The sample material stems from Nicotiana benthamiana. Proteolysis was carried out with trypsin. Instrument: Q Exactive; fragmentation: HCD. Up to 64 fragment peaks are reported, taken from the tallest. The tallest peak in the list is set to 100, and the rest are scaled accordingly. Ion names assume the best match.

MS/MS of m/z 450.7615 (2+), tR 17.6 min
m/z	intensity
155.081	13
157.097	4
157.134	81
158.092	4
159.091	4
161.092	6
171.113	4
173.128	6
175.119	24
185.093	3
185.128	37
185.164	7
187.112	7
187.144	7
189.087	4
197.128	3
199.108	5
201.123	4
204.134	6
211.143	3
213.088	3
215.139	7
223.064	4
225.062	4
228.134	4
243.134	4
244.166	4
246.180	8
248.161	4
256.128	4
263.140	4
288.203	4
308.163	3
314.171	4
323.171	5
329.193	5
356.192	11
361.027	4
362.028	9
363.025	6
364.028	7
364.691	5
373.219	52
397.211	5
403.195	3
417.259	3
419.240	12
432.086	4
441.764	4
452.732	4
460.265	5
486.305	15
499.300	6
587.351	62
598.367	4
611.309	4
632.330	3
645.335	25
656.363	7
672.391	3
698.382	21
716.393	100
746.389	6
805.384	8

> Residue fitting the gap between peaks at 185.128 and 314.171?
Gap 129.043: glutamate (E), residue mass 129.043.

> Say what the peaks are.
[(157.134, "a2"), (158.092, "y1-NH3"), (171.113, "internal PT-CO"), (175.119, "y1"), (185.128, "b2"), (187.144, "internal TL-CO"), (197.128, "internal TL-H2O"), (199.108, "internal PT"), (211.143, "internal LP"), (215.139, "internal TL"), (243.134, "internal LE"), (314.171, "b3"), (356.192, "y3-NH3"), (373.219, "y3"), (397.211, "b4-H2O"), (486.305, "y4"), (587.351, "y5"), (698.382, "y6-H2O"), (716.393, "y6")]

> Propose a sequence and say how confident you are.
ALETLPTR, 99%

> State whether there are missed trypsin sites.
No, none.